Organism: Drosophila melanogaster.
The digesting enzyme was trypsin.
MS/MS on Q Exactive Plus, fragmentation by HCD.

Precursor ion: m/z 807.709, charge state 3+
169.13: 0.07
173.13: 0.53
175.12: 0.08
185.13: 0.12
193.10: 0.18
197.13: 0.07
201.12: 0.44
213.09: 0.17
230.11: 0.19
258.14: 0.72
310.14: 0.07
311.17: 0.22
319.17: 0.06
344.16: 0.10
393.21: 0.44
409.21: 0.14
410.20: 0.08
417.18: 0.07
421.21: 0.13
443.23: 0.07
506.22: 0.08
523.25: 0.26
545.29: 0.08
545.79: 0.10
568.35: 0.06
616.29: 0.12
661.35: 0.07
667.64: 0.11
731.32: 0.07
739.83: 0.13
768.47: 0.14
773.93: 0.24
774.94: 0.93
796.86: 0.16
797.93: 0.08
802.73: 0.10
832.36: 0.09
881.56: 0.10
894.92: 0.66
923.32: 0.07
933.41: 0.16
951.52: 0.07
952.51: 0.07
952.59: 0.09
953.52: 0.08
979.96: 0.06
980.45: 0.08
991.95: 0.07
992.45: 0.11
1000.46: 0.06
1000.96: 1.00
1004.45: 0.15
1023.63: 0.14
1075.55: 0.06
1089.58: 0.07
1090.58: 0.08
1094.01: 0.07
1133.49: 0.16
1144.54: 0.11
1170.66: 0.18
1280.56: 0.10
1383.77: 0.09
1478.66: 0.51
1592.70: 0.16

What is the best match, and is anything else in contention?
SLGYPDPVNPTFEATTDMYHR[Label:13C(6)15N(4)], 0.99

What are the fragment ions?
1000.96	y17++
258.14	b3
894.92	y15++
173.13	a2
1478.66	y12
393.21	a4
201.12	b2
523.25	internal PDPVN
311.17	internal PVN
213.09	internal PD
1592.70	y13
933.41	y7
1133.49	y9
796.86	y13++
1004.45	y8
409.21	internal PDPV
739.83	y12++
421.21	b4
616.29	y4
185.13	y1
992.45	y17-NH3++
1280.56	y10
832.36	y6
197.13	internal PV
991.95	y17-H2O++
310.14	internal PDP
169.13	internal PV-CO
731.32	y5

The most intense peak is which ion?
The ion at m/z 1000.96 is y17++, corresponding to the last 17 residues (PDPVNPTFEATTDMYHR), charge 2+.